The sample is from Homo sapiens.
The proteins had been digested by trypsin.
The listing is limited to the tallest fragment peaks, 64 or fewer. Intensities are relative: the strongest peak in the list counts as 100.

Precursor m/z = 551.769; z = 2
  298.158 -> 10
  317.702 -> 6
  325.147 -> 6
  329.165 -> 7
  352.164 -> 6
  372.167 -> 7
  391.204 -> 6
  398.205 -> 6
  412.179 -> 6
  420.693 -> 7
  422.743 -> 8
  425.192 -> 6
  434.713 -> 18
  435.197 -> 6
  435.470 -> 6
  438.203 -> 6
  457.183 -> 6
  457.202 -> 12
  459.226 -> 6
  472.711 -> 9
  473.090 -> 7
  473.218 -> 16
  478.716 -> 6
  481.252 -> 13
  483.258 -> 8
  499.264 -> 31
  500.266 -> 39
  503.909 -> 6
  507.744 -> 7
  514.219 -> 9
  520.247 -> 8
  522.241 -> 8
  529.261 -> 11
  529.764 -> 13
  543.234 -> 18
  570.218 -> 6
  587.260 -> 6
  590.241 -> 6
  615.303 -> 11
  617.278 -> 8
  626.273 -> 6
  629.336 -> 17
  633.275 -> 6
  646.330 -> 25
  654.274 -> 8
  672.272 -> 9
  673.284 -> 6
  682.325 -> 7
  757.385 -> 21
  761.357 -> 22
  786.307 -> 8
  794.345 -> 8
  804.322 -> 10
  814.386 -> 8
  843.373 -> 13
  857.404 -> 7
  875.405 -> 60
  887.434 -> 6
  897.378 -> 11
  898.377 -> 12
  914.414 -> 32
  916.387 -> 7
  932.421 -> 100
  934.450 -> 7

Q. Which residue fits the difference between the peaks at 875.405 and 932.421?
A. They sit 57.016 apart, and that matches glycine (G) (residue mass 57.021).

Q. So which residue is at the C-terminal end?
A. Residue: lysine (K).

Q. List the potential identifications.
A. [+57.0215]-LGNDFHTNK
Conf.: 0.85
Competing matches: none of these (0.15)

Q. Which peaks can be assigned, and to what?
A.
* 499.264 = y4
* 646.330 = y5
* 761.357 = y6
* 875.405 = y7
* 438.203 = y7(2+)
* 932.421 = y8
* 457.202 = b4
* 478.716 = b8(2+)
* 481.252 = y4-18
* 914.414 = y8-18
* 325.147 = b3-17